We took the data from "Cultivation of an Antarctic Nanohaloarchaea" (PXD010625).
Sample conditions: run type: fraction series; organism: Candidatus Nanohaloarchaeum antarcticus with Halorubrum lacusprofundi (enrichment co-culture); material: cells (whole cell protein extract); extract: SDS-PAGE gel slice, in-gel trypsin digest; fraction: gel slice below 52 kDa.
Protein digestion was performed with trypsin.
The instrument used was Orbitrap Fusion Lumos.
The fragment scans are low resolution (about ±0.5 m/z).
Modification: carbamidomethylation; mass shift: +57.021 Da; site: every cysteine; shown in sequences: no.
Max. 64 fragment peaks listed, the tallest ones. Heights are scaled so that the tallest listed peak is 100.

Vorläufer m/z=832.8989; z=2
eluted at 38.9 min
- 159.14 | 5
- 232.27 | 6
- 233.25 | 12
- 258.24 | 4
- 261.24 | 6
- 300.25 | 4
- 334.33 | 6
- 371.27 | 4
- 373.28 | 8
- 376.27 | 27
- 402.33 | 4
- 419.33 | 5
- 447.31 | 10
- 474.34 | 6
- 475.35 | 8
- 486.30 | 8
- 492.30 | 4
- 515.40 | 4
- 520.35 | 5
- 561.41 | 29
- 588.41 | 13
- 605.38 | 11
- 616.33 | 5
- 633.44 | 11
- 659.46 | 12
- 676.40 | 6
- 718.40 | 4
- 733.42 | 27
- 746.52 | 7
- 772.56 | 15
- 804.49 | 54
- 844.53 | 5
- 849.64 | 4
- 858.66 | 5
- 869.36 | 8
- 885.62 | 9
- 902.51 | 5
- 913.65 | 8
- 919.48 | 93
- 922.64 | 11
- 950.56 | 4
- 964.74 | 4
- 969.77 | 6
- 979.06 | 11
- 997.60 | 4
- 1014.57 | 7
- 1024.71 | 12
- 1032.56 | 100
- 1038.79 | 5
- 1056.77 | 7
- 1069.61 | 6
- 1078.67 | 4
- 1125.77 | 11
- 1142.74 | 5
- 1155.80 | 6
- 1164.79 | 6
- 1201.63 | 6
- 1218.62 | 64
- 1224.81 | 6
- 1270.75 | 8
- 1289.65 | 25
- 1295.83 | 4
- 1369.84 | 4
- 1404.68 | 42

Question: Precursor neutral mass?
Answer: M = (m/z − 1.00728) × 2 = 1663.783 Da.

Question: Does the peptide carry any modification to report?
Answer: No, nothing to report.

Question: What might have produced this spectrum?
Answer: LFDAWLDAGDSLEGR
Est. probability: 99%
Not ruled out: n/a

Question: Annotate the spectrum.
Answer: 159.14 = imm W; 232.27 = y2; 233.25 = a2; 261.24 = b2; 376.27 = b3; 419.33 = a4; 447.31 = b4; 474.34 = y4; 561.41 = y5; 605.38 = a5; 616.33 = b5-NH3; 633.44 = b5; 659.46 = y6-NH3; 676.40 = y6; 718.40 = a6; 733.42 = y7; 746.52 = b6; 804.49 = y8; 902.51 = y9-NH3; 919.48 = y9; 1014.57 = y10-H2O; 1032.56 = y10; 1201.63 = y11-NH3; 1218.62 = y11; 1289.65 = y12; 1404.68 = y13

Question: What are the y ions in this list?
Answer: y2, y4, y5, y6, y7, y8, y9, y10, y11, y12 and y13.